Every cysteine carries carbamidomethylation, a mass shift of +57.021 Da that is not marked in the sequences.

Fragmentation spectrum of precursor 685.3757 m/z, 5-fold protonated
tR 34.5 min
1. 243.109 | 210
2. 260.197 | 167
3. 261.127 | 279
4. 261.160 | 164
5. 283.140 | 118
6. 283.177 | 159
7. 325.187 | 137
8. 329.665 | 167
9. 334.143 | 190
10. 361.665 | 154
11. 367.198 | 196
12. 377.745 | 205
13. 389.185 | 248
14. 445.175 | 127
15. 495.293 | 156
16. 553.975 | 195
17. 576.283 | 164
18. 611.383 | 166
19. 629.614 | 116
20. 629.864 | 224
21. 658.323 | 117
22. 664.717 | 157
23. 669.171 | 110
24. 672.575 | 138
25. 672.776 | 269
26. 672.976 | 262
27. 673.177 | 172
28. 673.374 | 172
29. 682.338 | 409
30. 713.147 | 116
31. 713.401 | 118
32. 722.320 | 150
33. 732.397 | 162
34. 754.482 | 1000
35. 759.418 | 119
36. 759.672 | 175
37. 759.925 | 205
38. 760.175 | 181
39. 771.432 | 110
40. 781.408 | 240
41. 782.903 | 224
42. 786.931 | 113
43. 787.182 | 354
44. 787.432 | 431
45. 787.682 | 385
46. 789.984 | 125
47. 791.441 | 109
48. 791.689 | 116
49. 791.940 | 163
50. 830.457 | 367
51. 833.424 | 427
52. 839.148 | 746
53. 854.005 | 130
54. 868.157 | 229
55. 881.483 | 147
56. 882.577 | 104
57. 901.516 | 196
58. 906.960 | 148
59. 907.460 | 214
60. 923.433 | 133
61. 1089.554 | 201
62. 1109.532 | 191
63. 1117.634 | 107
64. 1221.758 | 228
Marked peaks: 260.197 y2 +IK, 754.482 y7, 377.745 y7²⁺, 882.577 y8 +K, 1221.758 y11 +PEL, 611.383 y11²⁺, 854.005 y15²⁺, 839.148 y22³⁺, 868.157 y23³⁺ +S, 261.127 b2 +M(+15.99)L, 389.185 b3 +Q, 722.320 b6 +SVM(+15.99), 325.187 b3-CH4SO, 658.323 b6-CH4SO, 672.575 precursor-CH4SO⁵⁺, 283.140 internal PGQ, 283.177 internal PGK, 334.143 internal SVM(+15.99), 495.293 internal PGQVL, 672.776 precursor-CH4SO⁵⁺ 13C, 672.976 precursor-CH4SO⁵⁺ 13C2, 673.177 precursor-CH4SO⁵⁺ 13C3
Ranking:
1. M(+15.99)LQSVM(+15.99)VSPGKIEFHEVEKPELKPGQVLIK (prob. 90%)
Modifications: oxidation on M1 and oxidation on M6; Backbone bonds with an ion: 10 of 29; Source protein: Alcohol dehydrogenase GroES domain protein (Cthe_0388, A3DCE7); Species: Acetivibrio thermocellus; Precursor neutral mass: 3421.842 Da; Residues the ladder does not order: M1-L2, S4-M6, P9-H15, E16-K19, P20-L22, P24-L28, I29-K30

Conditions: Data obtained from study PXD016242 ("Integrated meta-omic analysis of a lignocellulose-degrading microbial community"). Sample details: organism: SEM1b microbial consortium (Ruminiclostridium thermocellum, Coprothermobacter proteolyticus, Methanothermobacter thermautotrophicus and others); material: cells from culture; medium: spruce cellulose medium; time: 23 h. Digestion enzyme: trypsin. Peptides were fragmented with HCD and the spectra were recorded on Q Exactive.